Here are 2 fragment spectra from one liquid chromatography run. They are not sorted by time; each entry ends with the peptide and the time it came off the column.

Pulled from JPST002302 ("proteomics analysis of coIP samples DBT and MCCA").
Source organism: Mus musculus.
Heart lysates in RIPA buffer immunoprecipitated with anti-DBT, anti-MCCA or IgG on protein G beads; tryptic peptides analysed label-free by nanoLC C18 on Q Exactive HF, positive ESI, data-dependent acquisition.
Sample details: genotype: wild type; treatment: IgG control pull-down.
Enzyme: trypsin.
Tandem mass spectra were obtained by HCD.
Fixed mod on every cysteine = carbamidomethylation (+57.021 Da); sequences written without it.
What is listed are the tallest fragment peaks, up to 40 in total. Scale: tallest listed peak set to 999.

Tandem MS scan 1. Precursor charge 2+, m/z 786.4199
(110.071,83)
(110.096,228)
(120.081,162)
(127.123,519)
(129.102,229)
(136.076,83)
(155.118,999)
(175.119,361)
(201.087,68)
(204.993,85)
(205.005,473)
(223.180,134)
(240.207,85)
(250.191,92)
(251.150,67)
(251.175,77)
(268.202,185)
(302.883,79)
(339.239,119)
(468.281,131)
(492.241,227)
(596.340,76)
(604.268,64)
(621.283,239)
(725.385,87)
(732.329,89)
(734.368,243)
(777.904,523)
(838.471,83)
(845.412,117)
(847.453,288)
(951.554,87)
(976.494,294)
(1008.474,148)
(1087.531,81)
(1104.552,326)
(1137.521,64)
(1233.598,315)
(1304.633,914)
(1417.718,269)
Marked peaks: 175.119 [y1 +R]; 492.241 [y4 +TSE]; 621.283 [y5 +E]; 734.368 [y6 +I]; 847.453 [y7 +L]; 976.494 [y8 +E]; 1104.552 [y9 +Q]; 1233.598 [y10 +E]; 1304.633 [y11 +A]; 1417.718 [y12 +L]; 155.118 [b1 +(+26.02)-K]; 268.202 [b2 +L]; 339.239 [b3 +A]; 468.281 [b4 +E]; 596.340 [b5 +Q]; 725.385 [b6 +E]; 838.471 [b7 +L]; 951.554 [b8 +I]; 1087.531 [y9-NH3]; 250.191 [b2-H2O]; 251.175 [b2-NH3]; 127.123 [a1]; 240.207 [a2]; 777.904 [prec-NH3++]; 201.087 [internal-AE]
Likeliest peptide: (+26.02)-KLAEQELIETSER, 90%
Eluted at 20.2 min

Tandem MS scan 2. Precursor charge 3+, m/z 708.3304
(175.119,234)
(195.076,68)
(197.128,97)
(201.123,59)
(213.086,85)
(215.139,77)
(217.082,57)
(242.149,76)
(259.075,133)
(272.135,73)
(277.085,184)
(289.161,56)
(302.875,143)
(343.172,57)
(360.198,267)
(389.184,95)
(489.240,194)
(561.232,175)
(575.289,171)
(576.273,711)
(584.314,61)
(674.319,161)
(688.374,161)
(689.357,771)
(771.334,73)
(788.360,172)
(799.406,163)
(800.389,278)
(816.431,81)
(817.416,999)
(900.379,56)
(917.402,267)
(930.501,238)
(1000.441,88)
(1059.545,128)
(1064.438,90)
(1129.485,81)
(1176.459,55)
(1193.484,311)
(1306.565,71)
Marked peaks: 175.119 [y1 +R]; 289.161 [y2 +N]; 360.198 [y3 +A]; 489.240 [y4 +Q(+0.98)]; 576.273 [y5 +S]; 689.357 [y6 +L]; 817.416 [y7 +Q]; 930.501 [y8 +I]; 1059.545 [y9 +E]; 389.184 [b3 +KME]; 561.232 [b5 +GD]; 674.319 [b6 +L]; 788.360 [b7 +N]; 917.402 [b8 +E]; 1064.438 [b9 +M(+15.99)]; 1193.484 [b10 +E]; 1306.565 [b11 +I]; 272.135 [y2-NH3]; 343.172 [y3-NH3]; 799.406 [y7-H2O]; 800.389 [y7-NH3]; 771.334 [b7-NH3]; 900.379 [b8-NH3]; 1000.441 [b9-CH4SO]; 1129.485 [b10-CH4SO]; 1176.459 [b10-NH3]; 201.123 [internal-LS]; 217.082 [internal-SQ(+0.98)]; 242.149 [internal-IQ]; 259.075 [internal-EM(+15.99)-H2O]; 277.085 [internal-EM(+15.99)]
Likeliest peptide: KMEGDLNEM(+15.99)EIQLSQ(+0.98)ANR, 99%
Eluted at 18.4 min